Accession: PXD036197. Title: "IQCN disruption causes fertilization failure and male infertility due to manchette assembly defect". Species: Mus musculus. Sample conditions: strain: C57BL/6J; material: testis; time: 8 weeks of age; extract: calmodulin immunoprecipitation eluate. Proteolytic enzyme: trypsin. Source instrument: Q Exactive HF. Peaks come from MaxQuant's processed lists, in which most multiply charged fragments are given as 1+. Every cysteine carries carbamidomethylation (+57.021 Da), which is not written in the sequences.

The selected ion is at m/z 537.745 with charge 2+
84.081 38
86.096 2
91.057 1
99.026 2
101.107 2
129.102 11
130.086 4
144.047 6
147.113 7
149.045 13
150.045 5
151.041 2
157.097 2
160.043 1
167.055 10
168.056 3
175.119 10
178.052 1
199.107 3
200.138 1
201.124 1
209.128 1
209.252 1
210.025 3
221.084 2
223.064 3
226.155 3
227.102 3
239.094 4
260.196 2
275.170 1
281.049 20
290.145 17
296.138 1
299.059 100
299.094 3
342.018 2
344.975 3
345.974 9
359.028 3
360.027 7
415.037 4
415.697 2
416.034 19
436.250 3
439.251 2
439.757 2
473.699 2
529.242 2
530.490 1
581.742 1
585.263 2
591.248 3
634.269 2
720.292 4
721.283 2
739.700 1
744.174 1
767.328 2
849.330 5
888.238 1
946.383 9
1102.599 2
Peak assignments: y(1) 175.119; y(2) 290.145; y(4) 591.248; y(5) 720.292; y(6) 849.330; y(7) 946.383; y(7) 2+ 473.699; b(2) 226.155; b(2)-NH3 209.128; b(6)-H2O 767.328; a(1) 101.107; precursor-NH3 2+ 529.242; K-NH3 immonium 84.081
Suggested sequence: KPEEWDDR (prob. 99%)
Modified residues: none
Molecular formula: C46H67N13O17
Bond coverage: 6 of 7
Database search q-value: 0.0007
Protein match: Calmegin (Clgn, P52194)
Location: 274-281
Protein's organism: Mus musculus
Precursor neutral mass: 1073.475 Da